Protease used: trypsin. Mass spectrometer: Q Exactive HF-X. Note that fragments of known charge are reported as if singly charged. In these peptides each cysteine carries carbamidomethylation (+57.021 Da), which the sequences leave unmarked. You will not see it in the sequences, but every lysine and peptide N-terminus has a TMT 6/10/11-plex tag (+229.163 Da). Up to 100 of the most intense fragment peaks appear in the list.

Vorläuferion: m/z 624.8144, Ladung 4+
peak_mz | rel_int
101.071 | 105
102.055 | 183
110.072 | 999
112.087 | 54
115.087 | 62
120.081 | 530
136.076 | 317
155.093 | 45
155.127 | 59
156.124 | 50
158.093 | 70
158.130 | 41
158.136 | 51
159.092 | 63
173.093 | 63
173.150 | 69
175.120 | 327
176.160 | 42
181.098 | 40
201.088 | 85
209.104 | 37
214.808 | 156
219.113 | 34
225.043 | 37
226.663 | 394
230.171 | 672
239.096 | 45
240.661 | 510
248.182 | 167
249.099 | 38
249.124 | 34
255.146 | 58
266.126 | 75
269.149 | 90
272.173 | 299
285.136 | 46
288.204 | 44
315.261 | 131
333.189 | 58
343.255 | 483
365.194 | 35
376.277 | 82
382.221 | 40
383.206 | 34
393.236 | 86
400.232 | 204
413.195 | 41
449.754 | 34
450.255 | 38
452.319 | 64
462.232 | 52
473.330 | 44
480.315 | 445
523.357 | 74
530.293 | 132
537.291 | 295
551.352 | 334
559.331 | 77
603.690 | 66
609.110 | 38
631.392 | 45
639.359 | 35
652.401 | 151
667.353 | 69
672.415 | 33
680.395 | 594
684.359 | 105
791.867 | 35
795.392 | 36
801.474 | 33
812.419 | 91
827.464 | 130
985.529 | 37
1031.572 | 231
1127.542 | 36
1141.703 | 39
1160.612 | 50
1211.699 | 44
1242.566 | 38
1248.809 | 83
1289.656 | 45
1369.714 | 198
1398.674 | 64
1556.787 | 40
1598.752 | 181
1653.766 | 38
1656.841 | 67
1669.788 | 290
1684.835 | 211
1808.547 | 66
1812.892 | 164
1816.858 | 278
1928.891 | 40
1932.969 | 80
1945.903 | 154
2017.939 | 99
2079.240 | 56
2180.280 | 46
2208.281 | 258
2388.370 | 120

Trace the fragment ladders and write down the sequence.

The 4+ precursor at m/z 624.8144 corresponds to a neutral mass of 2495.228 Da.

y series, C-terminal residue first, counted from water plus a proton (19.018):
y1 175.120: +156.102 = R
y2 272.173: +97.053 = P
y3 400.232: +128.059 = Q
y4 537.291: +137.059 = H
y5 684.359: +147.068 = F
y6 812.419: +128.060 = Q
y8 1127.542: +315.123 = maybe E + W; order not shown
y9 1242.566: +115.024 = D
y10 1398.674: +156.108 = R
y12 1598.752: +200.078 = maybe A + E; order not shown
y13 1669.788: +71.036 = A
y14 1816.858: +147.070 = F
y15 1945.903: +129.045 = E
Between the last y ion and the whole peptide (MH+): 550.33 = residues left unassigned

b ions in order from the N-terminus, measured from a proton (1.007):
b1 343.255: +342.248 = L/I with the terminal +229.16
b2 480.315: +137.060 = H
b3 551.352: +71.037 = A
b4 680.395: +129.043 = E
b5 827.464: +147.069 = F
b ion 1369.714: +542.250 = residues left unassigned
b ion 1684.835: +315.121 = maybe E + W; order not shown
b ion 1812.892: +128.057 = Q

Combined: LHAEFA<200.078>RD<315.121>QFHQPR. These steps give only the mass of each gap. Mass does not tell L from I, so L stands for either.

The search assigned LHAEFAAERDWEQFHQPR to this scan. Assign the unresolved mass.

AE weighs 200.080, for the gap of 200.078.
WE weighs 315.122, for the gap of 315.121.
Total: 2495.230 Da calculated, 2495.228 Da from the precursor.

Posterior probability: 99%
Fragment annotation: 101.071 Q immonium, 102.055 E immonium, 110.072 H immonium, 112.087 R-NH3 immonium, 120.081 F immonium, 158.093 y1-NH3, 159.092 W immonium, 173.093 int AE-CO, 175.120 y1, 201.088 int AE, 209.104 int HA, 219.113 int FA, 230.171 whole tag, 240.661 b2 2+, 255.146 y2-NH3, 266.126 int HQ, 269.149 y4 2+, 272.173 y2, 285.136 int FH, 315.261 a1, 343.255 b1, 382.221 y3-H2O, 383.206 y3-NH3, 400.232 y3, 413.195 int QFH, 449.754 b6 2+, 450.255 b6 2+ isotope, 452.319 a2, 462.232 y7-H2O 2+, 480.315 b2, 523.357 a3, 537.291 y4, 551.352 b3, 652.401 a4, 680.395 b4, 684.359 y5, 795.392 y6-NH3, 812.419 y6, 827.464 b5, 1127.542 y8, 1242.566 y9, 1369.714 b10, 1398.674 y10, 1598.752 y12, 1656.841 a12, 1669.788 y13, 1684.835 b12, 1812.892 b13, 1816.858 y14, 1928.891 y15-NH3, 1945.903 y15